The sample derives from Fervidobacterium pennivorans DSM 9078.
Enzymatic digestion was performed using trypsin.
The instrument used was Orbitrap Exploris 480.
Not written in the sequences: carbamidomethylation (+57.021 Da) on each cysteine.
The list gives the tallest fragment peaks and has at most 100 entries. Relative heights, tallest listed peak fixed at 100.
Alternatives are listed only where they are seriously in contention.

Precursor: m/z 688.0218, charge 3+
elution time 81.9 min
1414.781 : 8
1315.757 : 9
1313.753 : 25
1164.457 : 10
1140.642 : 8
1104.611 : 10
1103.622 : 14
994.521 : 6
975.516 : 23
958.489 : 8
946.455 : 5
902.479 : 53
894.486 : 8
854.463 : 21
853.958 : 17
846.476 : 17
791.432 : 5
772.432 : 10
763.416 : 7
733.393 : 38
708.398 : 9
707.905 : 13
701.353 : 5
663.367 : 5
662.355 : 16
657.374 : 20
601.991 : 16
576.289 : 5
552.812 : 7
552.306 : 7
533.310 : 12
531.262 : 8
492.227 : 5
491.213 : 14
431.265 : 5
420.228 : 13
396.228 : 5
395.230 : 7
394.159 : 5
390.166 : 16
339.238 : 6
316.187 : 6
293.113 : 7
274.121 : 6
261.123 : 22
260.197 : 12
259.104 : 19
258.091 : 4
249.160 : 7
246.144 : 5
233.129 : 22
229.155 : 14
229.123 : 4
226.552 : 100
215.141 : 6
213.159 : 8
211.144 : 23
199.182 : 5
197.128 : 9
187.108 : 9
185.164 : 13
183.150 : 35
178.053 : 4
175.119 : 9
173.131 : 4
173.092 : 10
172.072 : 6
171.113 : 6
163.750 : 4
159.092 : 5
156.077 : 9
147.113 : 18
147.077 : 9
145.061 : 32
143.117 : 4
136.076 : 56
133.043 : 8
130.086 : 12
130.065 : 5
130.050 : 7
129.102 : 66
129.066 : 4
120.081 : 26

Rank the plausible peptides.
SGNPYETPIKEIAELCLK
P(correct): 0.99

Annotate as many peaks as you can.
y_1-H2O 129.102; immonium Y 136.076; y_15²⁺ 902.479; y_6 733.393; b_2 145.061; y_11 1313.753; y_8 975.516; y_14²⁺ iso1 854.463; y_11²⁺ 657.374; b_3 259.104; y_1 147.113; y_14²⁺ 853.958; y_7 846.476; y_15³⁺ 601.991; internal-PYE 390.166; y_5 662.355; internal-PYET 491.213; y_9 1103.622; y_3 420.228; y_12²⁺ 707.905; y_1-NH3 130.086; y_2 260.197; y_4 533.310; y_13²⁺ 772.432; immonium C(cam) 133.043; y_12 1414.781; b_17²⁺ 958.489; y_13-H2O²⁺ 763.416; y_9²⁺ iso1 552.812; y_9²⁺ 552.306; internal-PIK 339.238; internal-YET 394.159; internal-PYETPI 701.353